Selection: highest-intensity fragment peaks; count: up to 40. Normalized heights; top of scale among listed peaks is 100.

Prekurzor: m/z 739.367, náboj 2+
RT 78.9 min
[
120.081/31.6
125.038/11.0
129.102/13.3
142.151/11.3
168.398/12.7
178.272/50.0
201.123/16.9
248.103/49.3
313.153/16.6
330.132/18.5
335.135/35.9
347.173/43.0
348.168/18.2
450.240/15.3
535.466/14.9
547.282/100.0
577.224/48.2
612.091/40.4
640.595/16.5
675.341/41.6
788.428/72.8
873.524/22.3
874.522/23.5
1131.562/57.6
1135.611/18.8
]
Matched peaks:
y5: 547.282
y6: 675.341
y7: 788.428
y10: 1131.562
b2: 248.103
b3: 347.173
b5: 577.224
internal QPS: 313.153
internal VDD: 330.132
imm. F: 120.081
Suggested sequence: (+43.01)-GFVDDIIQPSSTR
Conf.: 90%
Modifications: carbamylation on the N-terminus | Calculated monoisotopic mass: 1476.7209 Da | Bonds covered: 6 of 12 | Protein: Propionyl-CoA carboxylase beta chain, mitochondrial (Pccb, Q99MN9) | Order not shown by the fragments: G1-F2, P9-R13

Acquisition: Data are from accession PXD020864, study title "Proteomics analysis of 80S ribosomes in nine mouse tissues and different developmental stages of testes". The material is from Mus musculus. The sample: material: liver; time: adult; extract: 80S ribosome (monosome) proteins. Enzyme used for proteolysis: trypsin. The instrument was Orbitrap Fusion Lumos, and the fragmentation method was HCD.